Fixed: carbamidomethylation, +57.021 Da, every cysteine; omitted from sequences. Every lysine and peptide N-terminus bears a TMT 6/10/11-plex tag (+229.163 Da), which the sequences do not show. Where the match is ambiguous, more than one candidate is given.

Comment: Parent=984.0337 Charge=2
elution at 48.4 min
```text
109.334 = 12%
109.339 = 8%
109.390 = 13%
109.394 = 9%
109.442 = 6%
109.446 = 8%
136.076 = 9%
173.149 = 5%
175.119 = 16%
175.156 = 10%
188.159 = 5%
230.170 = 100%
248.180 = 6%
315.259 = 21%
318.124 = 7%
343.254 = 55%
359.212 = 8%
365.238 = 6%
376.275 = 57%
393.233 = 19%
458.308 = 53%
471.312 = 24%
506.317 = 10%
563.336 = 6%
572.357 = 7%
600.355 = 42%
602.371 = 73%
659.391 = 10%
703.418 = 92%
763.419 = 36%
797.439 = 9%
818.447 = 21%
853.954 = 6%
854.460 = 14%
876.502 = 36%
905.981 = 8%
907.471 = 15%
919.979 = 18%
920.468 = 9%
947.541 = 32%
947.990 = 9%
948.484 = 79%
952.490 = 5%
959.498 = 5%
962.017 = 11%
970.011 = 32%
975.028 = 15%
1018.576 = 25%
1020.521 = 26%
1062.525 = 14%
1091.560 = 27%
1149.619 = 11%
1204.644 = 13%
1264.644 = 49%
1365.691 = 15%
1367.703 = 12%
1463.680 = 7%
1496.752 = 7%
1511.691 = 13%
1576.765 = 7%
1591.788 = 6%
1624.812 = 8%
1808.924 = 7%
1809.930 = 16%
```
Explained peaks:
y1 376.28
y3 602.37
y4 703.42
y5 818.45
y7 1020.52
y8 1091.56
y9 1204.64
y10 1367.70
y11 1496.75
y12 1624.81
b1 343.25
b2 471.31
b3 600.36
b4 763.42
b5 876.50
b6 947.54
b7 1018.58
b8 1149.62
b9 1264.64
b10 1365.69
b12 1591.79
a1 315.26
a3 572.36
prec-H2O^2+ 975.03
immonium Y 136.08
whole tag 230.17
Proposed peptide: IQEYLAAMDTPEK (confident, 99%)
Share of listed intensity explained: 62%
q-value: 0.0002
Neutral mass: 1966.053 Da

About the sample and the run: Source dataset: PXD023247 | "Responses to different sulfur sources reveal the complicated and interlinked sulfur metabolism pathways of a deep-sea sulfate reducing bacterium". The sample material stems from Oceanidesulfovibrio marinus. Recorded for this sample: run type: fraction series; strain: CS1; material: cells. Protein digestion was performed with trypsin. MS2 spectra: HCD, acquired on Q Exactive Plus.